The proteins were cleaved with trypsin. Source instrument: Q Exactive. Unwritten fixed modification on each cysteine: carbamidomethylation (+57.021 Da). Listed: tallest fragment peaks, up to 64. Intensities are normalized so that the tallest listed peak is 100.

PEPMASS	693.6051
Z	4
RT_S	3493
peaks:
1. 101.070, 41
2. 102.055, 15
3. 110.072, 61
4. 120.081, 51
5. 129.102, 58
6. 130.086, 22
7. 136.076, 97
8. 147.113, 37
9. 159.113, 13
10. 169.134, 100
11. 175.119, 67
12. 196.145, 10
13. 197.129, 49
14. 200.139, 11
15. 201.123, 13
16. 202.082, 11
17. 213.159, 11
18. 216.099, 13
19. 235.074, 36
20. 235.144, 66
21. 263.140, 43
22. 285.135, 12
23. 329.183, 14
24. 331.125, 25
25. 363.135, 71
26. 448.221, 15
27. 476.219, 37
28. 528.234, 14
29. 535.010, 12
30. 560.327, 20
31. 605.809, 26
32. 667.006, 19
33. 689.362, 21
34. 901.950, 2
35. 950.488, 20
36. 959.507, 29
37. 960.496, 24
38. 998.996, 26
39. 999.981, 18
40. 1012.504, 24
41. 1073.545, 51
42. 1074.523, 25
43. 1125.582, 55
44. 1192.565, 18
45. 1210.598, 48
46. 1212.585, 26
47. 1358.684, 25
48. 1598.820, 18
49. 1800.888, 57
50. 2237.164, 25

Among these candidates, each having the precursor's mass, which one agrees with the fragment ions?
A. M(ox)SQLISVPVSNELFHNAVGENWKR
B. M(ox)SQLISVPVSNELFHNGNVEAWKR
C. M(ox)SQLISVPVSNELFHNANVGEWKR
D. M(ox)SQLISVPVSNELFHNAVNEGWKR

B, namely M(ox)SQLISVPVSNELFHNGNVEAWKR. Matches (b and y ions) = 11 for A, 13 for B, 11 for C and 11 for D.

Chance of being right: 99%
Peak labels:
101.070 → imm. Q
102.055 → imm. E
110.072 → imm. H
120.081 → imm. F
175.119 → y1
235.074 → b2
329.183 → int SQL
331.125 → int SNE
363.135 → b3
448.221 → a4
476.219 → b4
560.327 → y4
605.809 → y10++
689.362 → y5
950.488 → y16++
959.507 → y8
998.996 → y17++
1073.545 → y9
1210.598 → y10
1800.888 → y15